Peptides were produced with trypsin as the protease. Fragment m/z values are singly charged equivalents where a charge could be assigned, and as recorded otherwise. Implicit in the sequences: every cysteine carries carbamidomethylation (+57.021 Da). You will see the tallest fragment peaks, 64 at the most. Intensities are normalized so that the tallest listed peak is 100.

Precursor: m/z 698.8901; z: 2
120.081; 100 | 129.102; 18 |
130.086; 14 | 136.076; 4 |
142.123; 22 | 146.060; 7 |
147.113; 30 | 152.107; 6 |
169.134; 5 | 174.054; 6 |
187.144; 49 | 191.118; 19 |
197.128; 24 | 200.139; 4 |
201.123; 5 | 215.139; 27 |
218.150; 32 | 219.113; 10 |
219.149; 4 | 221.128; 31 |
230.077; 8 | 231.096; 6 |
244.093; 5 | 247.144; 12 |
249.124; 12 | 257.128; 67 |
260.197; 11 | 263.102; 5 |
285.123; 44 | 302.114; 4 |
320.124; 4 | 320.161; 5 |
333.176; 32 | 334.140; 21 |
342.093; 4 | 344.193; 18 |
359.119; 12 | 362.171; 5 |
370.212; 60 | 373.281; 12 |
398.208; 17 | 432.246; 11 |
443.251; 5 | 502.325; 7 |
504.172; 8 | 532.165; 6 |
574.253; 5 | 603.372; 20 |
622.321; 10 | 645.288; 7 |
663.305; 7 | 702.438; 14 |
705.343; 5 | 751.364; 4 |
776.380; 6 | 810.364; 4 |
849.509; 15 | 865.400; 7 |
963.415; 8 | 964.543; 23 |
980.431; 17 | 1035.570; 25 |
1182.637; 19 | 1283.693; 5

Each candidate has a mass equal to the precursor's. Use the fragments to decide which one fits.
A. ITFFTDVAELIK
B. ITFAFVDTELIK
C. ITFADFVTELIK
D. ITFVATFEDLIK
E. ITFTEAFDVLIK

Which one? C, ITFADFVTELIK.

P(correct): 0.99
Interpreted peaks: imm. F (120.081), y1-H2O (129.102), y1-NH3 (130.086), y1 (147.113), a2 (187.144), internal-FA-CO (191.118), b2-H2O (197.128), internal-VT (201.123), b2 (215.139), internal-FA (219.113), internal-FV-CO (219.149), internal-TF-CO (221.128), internal-TE (231.096), internal-FV (247.144), internal-TF (249.124), y2 (260.197), internal-DF (263.102), internal-TFA (320.161), internal-FAD (334.140), b3-H2O (344.193), internal-DFV (362.171), y3 (373.281), internal-VTEL (443.251), y4 (502.325), y5 (603.372), y6 (702.438), y7 (849.509), y8 (964.543), y9 (1035.570), y10 (1182.637), y11 (1283.693)